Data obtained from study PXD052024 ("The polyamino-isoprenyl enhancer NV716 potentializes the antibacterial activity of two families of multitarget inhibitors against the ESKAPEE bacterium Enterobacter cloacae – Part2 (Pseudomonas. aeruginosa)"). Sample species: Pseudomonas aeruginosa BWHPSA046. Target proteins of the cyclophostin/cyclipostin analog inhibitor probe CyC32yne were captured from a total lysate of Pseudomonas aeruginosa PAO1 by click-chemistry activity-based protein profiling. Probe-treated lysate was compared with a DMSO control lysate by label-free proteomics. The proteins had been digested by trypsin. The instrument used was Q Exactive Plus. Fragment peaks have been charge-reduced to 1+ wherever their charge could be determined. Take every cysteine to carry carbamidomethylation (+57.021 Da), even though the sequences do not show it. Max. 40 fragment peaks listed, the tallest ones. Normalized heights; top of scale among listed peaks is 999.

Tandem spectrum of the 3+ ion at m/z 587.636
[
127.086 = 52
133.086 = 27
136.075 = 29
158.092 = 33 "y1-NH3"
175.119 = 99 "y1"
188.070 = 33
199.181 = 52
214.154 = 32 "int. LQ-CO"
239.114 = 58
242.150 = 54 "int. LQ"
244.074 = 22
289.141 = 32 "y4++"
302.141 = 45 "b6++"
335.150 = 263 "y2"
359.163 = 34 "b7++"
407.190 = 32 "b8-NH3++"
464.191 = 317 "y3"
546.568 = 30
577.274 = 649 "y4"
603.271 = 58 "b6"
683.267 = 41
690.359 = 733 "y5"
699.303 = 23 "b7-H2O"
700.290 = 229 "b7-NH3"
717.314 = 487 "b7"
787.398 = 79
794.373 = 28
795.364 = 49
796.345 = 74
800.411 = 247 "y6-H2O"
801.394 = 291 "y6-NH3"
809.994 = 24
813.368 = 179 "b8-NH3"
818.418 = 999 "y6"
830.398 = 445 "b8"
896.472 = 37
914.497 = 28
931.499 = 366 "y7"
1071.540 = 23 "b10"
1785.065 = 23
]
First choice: (carb)-KGSTGENLLQLLECR, probability 0.65; else K(carb)GSTGENLLQLLECR, probability 0.15; else none of these, probability 0.20
Localization is not certain.
Taxon: Pseudomonas aeruginosa | Observed mass: 1759.886 Da